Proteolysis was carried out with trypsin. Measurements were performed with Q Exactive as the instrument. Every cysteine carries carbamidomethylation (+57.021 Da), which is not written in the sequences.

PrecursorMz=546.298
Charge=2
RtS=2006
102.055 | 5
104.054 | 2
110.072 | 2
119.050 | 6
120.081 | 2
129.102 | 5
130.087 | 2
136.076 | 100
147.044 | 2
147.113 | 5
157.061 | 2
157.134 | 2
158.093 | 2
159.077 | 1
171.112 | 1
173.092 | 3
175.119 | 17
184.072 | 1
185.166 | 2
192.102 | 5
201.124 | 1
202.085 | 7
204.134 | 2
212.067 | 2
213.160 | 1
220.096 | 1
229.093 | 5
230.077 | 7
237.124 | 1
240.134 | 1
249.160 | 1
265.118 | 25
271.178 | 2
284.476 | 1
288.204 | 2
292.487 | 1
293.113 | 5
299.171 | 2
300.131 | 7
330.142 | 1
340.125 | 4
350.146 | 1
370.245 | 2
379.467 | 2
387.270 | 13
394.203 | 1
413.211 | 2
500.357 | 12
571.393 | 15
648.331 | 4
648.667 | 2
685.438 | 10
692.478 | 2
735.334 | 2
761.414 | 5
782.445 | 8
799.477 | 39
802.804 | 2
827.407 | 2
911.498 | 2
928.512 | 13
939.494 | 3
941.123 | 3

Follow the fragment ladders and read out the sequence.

Neutral precursor mass: 1090.581 Da, from m/z 546.298 at charge 2+.

We read the y series from the C-terminus, starting from water plus a proton (19.018):
y1 175.119: +156.101 = R
y2 288.204: +113.085 = L/I
y3 387.270: +99.066 = V
y4 500.357: +113.087 = L/I
y5 571.393: +71.036 = A
y6 685.438: +114.045 = N
y7 799.477: +114.039 = N
y8 928.512: +129.035 = E
Remaining mass between the last y ion and MH+: 163.08 = Y

Sequence matched: YENNAIVLR (theoretical mass 1090.577 Da). The ladders do not distinguish L from I.

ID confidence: secure, 99%
Marked peaks:
102.055  E immonium
136.076  Y immonium
158.093  y1-NH3
175.119  y1
185.166  int IV-CO
213.160  int IV
229.093  int NN
265.118  a2
271.178  y2-NH3
288.204  y2
293.113  b2
299.171  int NAI
300.131  int NNA
370.245  y3-NH3
387.270  y3
500.357  y4
571.393  y5
685.438  y6
782.445  y7-NH3
799.477  y7
911.498  y8-NH3
928.512  y8